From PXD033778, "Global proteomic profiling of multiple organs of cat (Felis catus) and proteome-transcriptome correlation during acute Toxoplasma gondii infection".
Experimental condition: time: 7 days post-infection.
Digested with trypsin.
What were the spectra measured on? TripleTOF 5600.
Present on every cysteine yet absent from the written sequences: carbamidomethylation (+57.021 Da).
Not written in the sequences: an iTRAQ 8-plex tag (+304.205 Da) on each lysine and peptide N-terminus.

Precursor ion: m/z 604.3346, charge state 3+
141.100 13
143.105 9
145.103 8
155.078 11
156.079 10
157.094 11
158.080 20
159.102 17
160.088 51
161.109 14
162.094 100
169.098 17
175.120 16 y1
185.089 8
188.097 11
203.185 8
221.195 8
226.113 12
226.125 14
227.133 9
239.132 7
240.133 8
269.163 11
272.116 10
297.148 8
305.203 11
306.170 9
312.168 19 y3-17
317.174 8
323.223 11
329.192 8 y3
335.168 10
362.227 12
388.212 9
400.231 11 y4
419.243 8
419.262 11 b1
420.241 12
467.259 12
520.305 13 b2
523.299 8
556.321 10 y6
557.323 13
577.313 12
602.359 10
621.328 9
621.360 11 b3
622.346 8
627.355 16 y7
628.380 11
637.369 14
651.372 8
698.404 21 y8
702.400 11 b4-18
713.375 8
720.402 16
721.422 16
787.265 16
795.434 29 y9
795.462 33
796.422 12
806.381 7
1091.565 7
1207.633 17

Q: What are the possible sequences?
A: NTTVPGAAPAAGVAPGR, probability 99%

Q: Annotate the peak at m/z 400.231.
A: What appears at m/z 400.231 is y4, namely the last 4 residues (APGR), charge 1+.

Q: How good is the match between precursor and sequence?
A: m/z (calc) = 604.3407; error = -10.2 ppm.